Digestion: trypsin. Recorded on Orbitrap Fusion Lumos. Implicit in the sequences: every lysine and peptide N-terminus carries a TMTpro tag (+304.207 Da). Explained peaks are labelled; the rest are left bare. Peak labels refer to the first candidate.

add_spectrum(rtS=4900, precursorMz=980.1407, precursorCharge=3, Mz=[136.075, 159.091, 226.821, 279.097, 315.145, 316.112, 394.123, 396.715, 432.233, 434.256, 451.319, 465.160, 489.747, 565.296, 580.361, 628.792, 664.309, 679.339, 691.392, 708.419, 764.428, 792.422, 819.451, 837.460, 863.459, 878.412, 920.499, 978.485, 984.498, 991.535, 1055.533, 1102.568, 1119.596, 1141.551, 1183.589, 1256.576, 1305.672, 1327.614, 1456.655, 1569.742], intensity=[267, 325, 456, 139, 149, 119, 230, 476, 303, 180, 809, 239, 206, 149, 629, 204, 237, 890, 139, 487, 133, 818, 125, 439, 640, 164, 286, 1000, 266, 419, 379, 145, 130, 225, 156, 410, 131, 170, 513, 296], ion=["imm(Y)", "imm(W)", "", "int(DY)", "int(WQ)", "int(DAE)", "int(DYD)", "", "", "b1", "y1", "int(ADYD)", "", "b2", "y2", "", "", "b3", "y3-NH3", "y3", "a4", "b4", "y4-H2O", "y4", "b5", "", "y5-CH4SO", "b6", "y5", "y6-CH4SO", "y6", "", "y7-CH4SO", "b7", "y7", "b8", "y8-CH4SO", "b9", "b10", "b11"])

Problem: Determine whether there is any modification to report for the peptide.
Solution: Yes, the peptide carries oxidation on M15.

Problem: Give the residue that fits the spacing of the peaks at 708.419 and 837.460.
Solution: Subtraction gives 129.041, which matches the residue mass of glutamate (E) (129.043).

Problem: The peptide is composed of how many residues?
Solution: A total of 19 residues.

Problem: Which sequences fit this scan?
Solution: EMNIADYDAELWQAM(ox)EQEK (firm)